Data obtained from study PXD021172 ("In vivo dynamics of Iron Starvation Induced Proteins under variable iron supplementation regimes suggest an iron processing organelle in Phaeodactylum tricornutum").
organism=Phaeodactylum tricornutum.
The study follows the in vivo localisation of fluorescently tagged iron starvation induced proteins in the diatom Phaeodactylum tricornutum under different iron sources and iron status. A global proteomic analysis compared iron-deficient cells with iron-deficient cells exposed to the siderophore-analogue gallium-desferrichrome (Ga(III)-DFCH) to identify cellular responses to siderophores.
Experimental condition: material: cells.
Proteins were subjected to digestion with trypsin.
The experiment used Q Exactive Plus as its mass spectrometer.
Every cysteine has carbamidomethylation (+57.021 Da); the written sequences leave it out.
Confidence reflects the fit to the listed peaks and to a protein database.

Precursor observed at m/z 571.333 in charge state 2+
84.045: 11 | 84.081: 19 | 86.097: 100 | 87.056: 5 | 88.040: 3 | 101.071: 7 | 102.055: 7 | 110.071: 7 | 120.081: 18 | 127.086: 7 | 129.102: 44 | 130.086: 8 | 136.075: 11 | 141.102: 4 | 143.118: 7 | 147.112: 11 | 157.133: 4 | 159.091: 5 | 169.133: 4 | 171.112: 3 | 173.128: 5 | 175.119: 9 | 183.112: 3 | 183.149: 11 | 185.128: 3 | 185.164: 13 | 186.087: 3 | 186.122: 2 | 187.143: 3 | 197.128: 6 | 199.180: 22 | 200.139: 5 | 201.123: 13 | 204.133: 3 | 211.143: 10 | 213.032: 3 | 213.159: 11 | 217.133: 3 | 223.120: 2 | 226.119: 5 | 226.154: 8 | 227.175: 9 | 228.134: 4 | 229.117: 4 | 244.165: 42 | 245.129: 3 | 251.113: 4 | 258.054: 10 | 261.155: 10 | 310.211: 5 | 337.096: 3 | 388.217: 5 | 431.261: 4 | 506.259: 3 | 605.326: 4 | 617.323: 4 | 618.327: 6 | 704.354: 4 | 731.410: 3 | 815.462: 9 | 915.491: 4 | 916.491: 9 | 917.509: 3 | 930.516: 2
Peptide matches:
1. LIANLGEGLGGK (0.99)
Calculated mass: 1140.6503 Da
Cleavages seen: 6 of 11
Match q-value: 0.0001
Precursor neutral mass: 1140.651 Da
Stretches of unproven order: A3-L5, G6-E7, G8-L9
Peak identities:
m/z 147.112: y1
m/z 204.133: y2
m/z 261.155: y3
m/z 431.261: y5
m/z 617.323: y7
m/z 915.491: y10
m/z 227.175: b2
m/z 129.102: y1-H2O
m/z 130.086: y1-NH3
m/z 186.122: y2-H2O
m/z 199.180: a2
m/z 228.134: internal GLG
m/z 84.045: immonium E-H2O
m/z 84.081: immonium K-NH3
m/z 86.097: immonium L/I
m/z 87.056: immonium N
m/z 102.055: immonium E